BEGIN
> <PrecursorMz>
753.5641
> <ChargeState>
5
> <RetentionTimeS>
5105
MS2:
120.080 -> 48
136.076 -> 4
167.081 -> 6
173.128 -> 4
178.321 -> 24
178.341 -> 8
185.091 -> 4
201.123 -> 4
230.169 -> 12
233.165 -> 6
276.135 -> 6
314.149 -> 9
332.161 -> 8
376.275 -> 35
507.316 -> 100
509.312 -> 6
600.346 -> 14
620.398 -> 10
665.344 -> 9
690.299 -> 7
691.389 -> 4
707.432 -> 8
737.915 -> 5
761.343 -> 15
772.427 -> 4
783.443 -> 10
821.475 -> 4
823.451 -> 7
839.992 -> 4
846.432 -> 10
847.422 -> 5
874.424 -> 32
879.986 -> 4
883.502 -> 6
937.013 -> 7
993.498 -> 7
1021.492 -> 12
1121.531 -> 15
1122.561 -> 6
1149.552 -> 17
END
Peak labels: 376.275 y1+ | 507.316 y2+ | 620.398 y3+ | 707.432 y4+ | 821.475 y5+ | 690.299 b5+ | 761.343 b6+ | 874.424 b7+ | 1021.492 b8+ | 1149.552 b9+ | 846.432 a7+ | 993.498 a8+ | 167.081 internal-PS-H2O | 173.128 internal-SI-CO | 185.091 internal-PS | 201.123 internal-SI | 276.135 internal-FQ | 314.149 internal-PSF-H2O | 332.161 internal-PSF | 120.080 imm(F) | 230.169 cleaved tag
Proposed sequence: FRC(+57.02)PEALFQPSFLGMESC(+57.02)GIHETTFNSIMK(+229.16) - 90%
Theoretical neutral mass: 3762.7870 Da
Cleavages seen: 10 of 29
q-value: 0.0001
Residues the ladder does not order: F1-E5, P10-F25

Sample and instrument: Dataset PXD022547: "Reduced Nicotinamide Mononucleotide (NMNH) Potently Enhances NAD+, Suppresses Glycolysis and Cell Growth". The sample derives from Homo sapiens. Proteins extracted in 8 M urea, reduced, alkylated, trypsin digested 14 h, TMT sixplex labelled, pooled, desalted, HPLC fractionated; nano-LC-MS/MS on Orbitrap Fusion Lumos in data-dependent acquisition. Experimental condition: material: cultured cells. The enzyme used for digestion was trypsin. The mass spectrometer used was Orbitrap Fusion Lumos, with HCD as the fragmentation method.